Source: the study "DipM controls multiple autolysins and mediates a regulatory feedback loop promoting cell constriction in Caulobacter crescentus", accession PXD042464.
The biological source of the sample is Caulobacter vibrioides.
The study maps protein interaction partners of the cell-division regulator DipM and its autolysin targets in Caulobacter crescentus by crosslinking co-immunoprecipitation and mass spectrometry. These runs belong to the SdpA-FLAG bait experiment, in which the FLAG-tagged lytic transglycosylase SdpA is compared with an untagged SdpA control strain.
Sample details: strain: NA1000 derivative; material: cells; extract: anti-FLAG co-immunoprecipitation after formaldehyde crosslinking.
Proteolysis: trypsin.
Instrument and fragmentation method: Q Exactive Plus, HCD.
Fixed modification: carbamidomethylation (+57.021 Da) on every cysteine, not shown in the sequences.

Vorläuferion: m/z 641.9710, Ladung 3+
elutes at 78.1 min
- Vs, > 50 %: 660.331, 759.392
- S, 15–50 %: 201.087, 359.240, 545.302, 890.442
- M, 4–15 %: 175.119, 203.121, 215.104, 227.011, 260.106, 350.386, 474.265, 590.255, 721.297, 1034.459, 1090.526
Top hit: TTMQQMIAEMVDADIAR (0.99)
Modified residues: none | Formula: C78H134N22O28S3 | Error: +0.6 ppm | Explained intensity: 92% | Cleavages seen: 10 of 16 | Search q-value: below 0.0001 | From protein: GDP-mannose 4,6-dehydratase (gmd, H7C7I0) | Location: 305-321 | Precursor neutral mass: 1922.891 Da | Order not shown by the fragments: T1-Q5, A8-E9, I15-A16
Assigned peaks: {"175.119": "y1", "201.087": "AE internal", "260.106": "MQ internal", "359.240": "y3", "474.265": "y4", "545.302": "y5", "590.255": "b5", "660.331": "y6", "721.297": "b6", "759.392": "y7", "890.442": "y8", "1034.459": "b9", "1090.526": "y10"}